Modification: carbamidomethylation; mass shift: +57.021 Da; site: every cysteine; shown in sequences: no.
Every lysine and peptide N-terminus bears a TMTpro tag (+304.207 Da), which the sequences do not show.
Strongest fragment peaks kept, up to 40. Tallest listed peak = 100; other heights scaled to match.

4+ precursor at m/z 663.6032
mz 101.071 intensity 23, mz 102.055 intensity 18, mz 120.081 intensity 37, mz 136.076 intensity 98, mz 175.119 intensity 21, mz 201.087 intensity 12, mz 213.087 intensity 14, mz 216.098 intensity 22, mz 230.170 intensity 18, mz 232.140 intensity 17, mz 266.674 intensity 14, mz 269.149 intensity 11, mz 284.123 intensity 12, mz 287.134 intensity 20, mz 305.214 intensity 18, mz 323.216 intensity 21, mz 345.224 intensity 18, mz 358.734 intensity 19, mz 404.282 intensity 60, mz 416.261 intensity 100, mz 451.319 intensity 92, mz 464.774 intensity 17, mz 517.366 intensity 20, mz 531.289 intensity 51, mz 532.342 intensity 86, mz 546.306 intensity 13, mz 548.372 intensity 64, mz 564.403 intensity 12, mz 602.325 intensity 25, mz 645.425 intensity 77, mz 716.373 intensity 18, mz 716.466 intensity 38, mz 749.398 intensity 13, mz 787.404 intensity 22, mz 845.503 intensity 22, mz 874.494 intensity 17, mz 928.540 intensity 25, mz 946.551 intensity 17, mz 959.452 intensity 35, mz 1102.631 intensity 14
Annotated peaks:
mz,ion
175.12,y1 +R
232.14,y2 +G
345.22,y3 +I
416.26,y4 +A
531.29,y5 +D
602.33,y6 +A
716.37,y7 +N
787.40,y8 +A
959.45,y10 +GD
404.28,b1 +V
532.34,b2 +Q
645.43,b3 +L
716.47,b4 +A
845.50,b5 +E
946.55,b6 +T
928.54,b6-H2O
201.09,internal AE
216.10,internal SQ
287.13,internal SQA
101.07,immonium Q
102.06,immonium E
136.08,immonium Y
305.21,whole tag
Matches:
#1 VQLAETYLSQAALGDANADAIGR	high, 99%
Chemical formula: C108[13C]7H188N30[15N]2O39; Calculated mass: 2650.3887 Da; Error: -1.9 ppm

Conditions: Sample source (organism): Arabidopsis thaliana. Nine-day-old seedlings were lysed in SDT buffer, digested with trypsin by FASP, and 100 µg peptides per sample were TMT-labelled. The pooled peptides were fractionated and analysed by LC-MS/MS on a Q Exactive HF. Conditions of this sample: material: seedlings; medium: MS solid medium. Enzyme used for proteolysis: trypsin. MS2 spectra: HCD, acquired on Q Exactive HF.